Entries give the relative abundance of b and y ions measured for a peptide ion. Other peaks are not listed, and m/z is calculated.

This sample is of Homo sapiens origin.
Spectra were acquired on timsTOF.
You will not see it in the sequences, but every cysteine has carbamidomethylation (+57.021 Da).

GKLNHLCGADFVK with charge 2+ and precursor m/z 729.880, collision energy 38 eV
393.2496: 999 y3+
508.2766: 670 y4+
550.3096: 114 b5+
663.3937: 873 b6+
796.3658: 999 y7+
909.4499: 734 y8+
1160.5518: 341 y10+
1213.5782: 986 b11+
1312.6467: 405 b12+

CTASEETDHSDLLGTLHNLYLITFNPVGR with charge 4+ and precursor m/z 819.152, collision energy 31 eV
395.7140: 80 y7++
428.2616: 999 y4+
689.3729: 623 y6+
758.8146: 344 b14++
790.4206: 679 y7+
903.5047: 400 y8+
934.4100: 623 b17++
1016.5887: 591 y9+
1186.0471: 392 b21++
1242.5892: 480 b22++
1293.1130: 216 b23++
1366.6472: 567 b24++

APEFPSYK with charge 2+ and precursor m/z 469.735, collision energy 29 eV
310.1761: 131 y2+
397.2082: 387 y3+
445.2082: 285 b4+
494.2609: 999 y4+
641.3293: 559 y5+
770.3719: 505 y6+
792.3563: 303 b7+
867.4247: 410 y7+

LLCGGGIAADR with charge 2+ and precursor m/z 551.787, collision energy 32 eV
290.1459: 166 y2+
361.1830: 113 y3+
387.2061: 102 b3+
432.2201: 318 y4+
444.2275: 79 b4+
545.3042: 177 y5+
558.2704: 68 b6+
602.3256: 248 y6+
659.3471: 516 y7+
716.3686: 999 y8+
742.3916: 160 b8+
876.3992: 822 y9+
928.4557: 100 b10+
989.4833: 111 y10+

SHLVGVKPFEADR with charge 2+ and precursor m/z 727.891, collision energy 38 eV
225.0982: 530 b2+
290.1459: 367 y2+
338.1823: 999 b3+
361.1830: 700 y3+
437.2507: 775 b4+
494.2722: 476 b5+
593.3406: 816 b6+
721.4355: 143 b7+
734.3468: 482 y6+
862.4418: 557 y7+
961.5101: 428 y8+
965.5567: 374 b9+
1018.5316: 652 y9+
1094.5994: 401 b10+
1117.6000: 700 y10+
1230.6841: 482 y11+
1280.6633: 231 b12+

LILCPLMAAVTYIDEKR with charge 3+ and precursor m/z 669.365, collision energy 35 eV
227.1754: 644 b2+
303.2139: 414 y2+
340.2595: 570 b3+
412.2191: 340 y6++
462.7429: 621 y7++
547.2834: 474 y4+
547.7957: 584 y9++
583.3142: 466 y10++
648.8345: 584 y11++
660.3675: 599 y5+
705.3765: 311 y12++
710.4269: 252 b6+
753.9029: 999 y13++
823.4308: 333 y6+
833.9182: 67 y14++
841.4674: 289 b7+
890.4602: 459 y15++
924.4785: 821 y7+
1023.5469: 355 y8+
1094.5841: 333 y9+
1165.6212: 407 y10+
1296.6616: 74 y11+

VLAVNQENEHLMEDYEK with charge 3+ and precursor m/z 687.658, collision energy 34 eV
284.1969: 775 b3+
383.2653: 333 b4+
439.2187: 401 y3+
497.3082: 354 b5+
532.7395: 650 y8++
554.2457: 213 y4+
597.2608: 572 y9++
654.2823: 510 y10++
683.2883: 432 y5+
718.8035: 297 y11++
754.4094: 375 b7+
782.8328: 156 y12++
814.3287: 473 y6+
839.8543: 999 y13++
889.3885: 364 y14++
924.9070: 884 y15++
927.4128: 562 y7+
981.4491: 57 y16++
1064.4717: 265 y8+
1307.5573: 88 y10+

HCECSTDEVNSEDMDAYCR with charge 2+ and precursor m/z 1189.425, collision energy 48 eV
298.0968: 979 b2+
569.2501: 534 y4+
587.1701: 564 b4+
674.2021: 999 b5+
890.2767: 682 b7+
1019.3193: 495 b8+

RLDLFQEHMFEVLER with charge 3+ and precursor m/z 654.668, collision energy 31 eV
385.2194: 111 b3+
498.3035: 500 b4+
516.3140: 222 y4+
520.2696: 355 b8++
530.7659: 488 y8++
585.7899: 843 b9++
645.3566: 294 y5+
645.3719: 355 b5+
723.8453: 455 b11++
773.4305: 166 b6+
789.3927: 272 y12++
792.4250: 261 y6+
894.4429: 389 b14++
902.4730: 361 b7+
903.4482: 261 y14++
923.4655: 999 y7+
1039.5320: 50 b8+
1060.5244: 239 y8+

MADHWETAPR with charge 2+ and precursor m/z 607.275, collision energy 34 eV
272.1717: 633 y2+
343.2088: 830 y3+
444.2565: 392 y4+
455.1707: 348 b4+
573.2991: 999 y5+
641.2501: 410 b5+
759.3784: 901 y6+
770.2927: 839 b6+
1011.4643: 268 y8+

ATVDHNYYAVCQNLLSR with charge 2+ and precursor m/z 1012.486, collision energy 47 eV
638.2892: 999 b6+
801.3526: 389 b7+
890.4512: 588 y7+
964.4159: 477 b8+
989.5197: 100 y8+
1223.6201: 400 y10+

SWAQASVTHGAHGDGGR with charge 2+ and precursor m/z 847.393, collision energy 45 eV
274.1186: 809 b2+
289.1619: 392 y3+
345.1557: 411 b3+
404.1888: 999 y4+
461.2103: 272 y5+
473.2143: 493 b4+
544.2514: 240 b5+
598.2692: 468 y6+
669.3063: 348 y7+
726.3278: 424 y8+
730.3519: 506 b7+
831.3995: 449 b8+
863.3867: 677 y9+
964.4344: 563 y10+
968.4584: 531 b9+
1025.4800: 588 b10+
1063.5028: 348 y11+
1096.5171: 70 b11+
1150.5348: 468 y12+
1221.5719: 247 y13+
1349.6305: 228 y14+
1420.6676: 461 y15+

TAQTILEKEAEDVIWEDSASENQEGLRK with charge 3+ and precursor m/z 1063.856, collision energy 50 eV
402.1983: 405 b4+
515.2824: 560 b5+
609.8073: 740 y11++
665.3303: 999 b12++
988.4714: 353 y17++
1060.5382: 301 y9+
1065.5155: 629 b19++
1085.5837: 336 b10+
1214.6263: 655 b11+
1218.6073: 766 y11+